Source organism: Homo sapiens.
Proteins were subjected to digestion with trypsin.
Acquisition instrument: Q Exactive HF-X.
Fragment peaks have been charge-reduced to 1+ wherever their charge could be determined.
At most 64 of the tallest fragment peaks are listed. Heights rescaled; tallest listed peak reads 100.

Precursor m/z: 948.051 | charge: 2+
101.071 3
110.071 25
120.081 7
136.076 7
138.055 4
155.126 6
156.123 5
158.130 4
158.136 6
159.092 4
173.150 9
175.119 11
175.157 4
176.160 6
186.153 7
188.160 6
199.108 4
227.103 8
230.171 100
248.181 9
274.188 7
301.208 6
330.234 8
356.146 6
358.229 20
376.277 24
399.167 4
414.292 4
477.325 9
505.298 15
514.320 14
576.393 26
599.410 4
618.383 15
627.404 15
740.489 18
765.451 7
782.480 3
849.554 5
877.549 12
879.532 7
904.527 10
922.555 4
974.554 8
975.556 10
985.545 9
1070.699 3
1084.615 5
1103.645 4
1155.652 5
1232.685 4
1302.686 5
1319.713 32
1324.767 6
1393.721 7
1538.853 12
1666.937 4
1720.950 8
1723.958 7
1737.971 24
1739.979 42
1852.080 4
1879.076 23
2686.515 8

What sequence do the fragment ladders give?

The precursor's neutral mass is 1894.087 Da, given m/z 948.051 and charge 2+.

The y ions, taken from the C-terminus, build up from water plus a proton (19.018):
y1 376.277: +357.259 = K(+229.16)
y2 477.325: +101.048 = T
y3 576.393: +99.068 = V
y? 974.554: +398.161 = unidentified residues
Difference between MH+ and the last y ion: 920.54 = unidentified residues

The b ladder begins at 1.007 (a proton) and is read from the N-terminus:
b1 358.229: +357.222 = Q with the terminal +229.16
b2 505.298: +147.069 = F
b3 618.383: +113.085 = L/I
b4 765.451: +147.068 = F
b? 1319.713: +554.262 = unidentified residues
From the final b ion to the whole peptide (MH+ minus water): 557.37 = unidentified residues

Across the two ladders, b 765.451 to the complement of y 974.554: 156.10 = R

Sequence with mass gaps: (tmt)-QFLFR[398.161 Da]VTK(tmt). Mass does not tell L from I, so L stands for either.

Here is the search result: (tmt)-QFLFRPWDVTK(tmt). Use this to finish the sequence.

398.161 Da is PWD, whose residues add up to 398.159.
The peptide's calculated mass is 1894.087 Da.

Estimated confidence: 99%
Peaks accounted for: 376.277 is y(1); 477.325 is y(2); 576.393 is y(3); 974.554 is y(6); 358.229 is b(1); 505.298 is b(2); 618.383 is b(3); 765.451 is b(4); 1319.713 is b(8); 904.527 is b(5)-NH3; 1302.686 is b(8)-NH3; 330.234 is a(1); 399.167 is int PWD; 101.071 is Q immonium; 120.081 is F immonium; 159.092 is W immonium; 230.171 is intact tag